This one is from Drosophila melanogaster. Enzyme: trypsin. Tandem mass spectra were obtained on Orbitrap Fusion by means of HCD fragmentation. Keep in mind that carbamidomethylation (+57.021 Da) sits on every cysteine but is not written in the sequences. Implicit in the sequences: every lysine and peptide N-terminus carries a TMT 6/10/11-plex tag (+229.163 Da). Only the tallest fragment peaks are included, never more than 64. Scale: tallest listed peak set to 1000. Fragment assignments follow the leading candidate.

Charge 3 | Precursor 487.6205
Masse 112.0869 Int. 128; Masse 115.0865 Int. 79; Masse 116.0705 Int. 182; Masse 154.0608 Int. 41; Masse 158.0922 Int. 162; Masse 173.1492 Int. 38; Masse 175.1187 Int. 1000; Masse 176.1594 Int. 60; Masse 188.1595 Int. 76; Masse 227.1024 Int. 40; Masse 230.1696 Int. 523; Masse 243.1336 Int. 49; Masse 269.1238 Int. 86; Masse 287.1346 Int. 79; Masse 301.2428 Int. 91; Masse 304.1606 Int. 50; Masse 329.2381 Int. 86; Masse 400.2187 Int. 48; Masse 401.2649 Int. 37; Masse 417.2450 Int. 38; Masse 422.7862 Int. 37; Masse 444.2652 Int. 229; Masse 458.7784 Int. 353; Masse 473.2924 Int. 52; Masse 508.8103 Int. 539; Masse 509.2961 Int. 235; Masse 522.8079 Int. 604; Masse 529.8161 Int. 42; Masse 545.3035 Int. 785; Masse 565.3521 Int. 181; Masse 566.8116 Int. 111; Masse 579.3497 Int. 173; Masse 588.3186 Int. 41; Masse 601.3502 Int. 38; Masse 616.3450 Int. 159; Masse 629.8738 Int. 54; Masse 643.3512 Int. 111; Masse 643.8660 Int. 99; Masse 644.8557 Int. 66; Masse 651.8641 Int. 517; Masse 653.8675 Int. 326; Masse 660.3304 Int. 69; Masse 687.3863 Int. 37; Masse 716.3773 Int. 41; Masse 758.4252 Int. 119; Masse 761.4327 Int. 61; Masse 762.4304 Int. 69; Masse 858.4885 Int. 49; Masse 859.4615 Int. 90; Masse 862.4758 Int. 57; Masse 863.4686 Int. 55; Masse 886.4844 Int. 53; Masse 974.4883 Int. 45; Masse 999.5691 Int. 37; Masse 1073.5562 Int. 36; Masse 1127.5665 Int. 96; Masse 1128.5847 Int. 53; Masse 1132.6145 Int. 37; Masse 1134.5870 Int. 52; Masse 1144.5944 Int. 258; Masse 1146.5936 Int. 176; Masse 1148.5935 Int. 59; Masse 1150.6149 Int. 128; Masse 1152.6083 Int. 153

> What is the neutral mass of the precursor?
First m/z − 1.00728, then × 3: 1459.840 Da.

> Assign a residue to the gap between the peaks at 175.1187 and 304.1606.
Subtraction gives 129.0419, which matches the residue mass of glutamate (E) (129.0426).

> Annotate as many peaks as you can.
112.0869 [imm R-NH3], 158.0922 [y1-NH3], 175.1187 [y1], 230.1696 [cleaved tag], 243.1336 [int LE], 287.1346 [y2-NH3], 301.2428 [a1], 304.1606 [y2], 329.2381 [b1], 400.2187 [y3-NH3], 401.2649 [b3^2], 417.2450 [y3], 444.2652 [b2], 458.7784 [b4^2], 473.2924 [int DK], 509.2961 [y7^2], 522.8079 [b6^2], 545.3035 [y5], 566.8116 [y8^2], 579.3497 [b7^2], 588.3186 [int DKD], 601.3502 [int KDGA], 643.8660 [b8^2], 660.3304 [y6], 999.5691 [y7-H2O], 1132.6145 [y8]

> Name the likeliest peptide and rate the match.
VDKDGALER - confident, 99%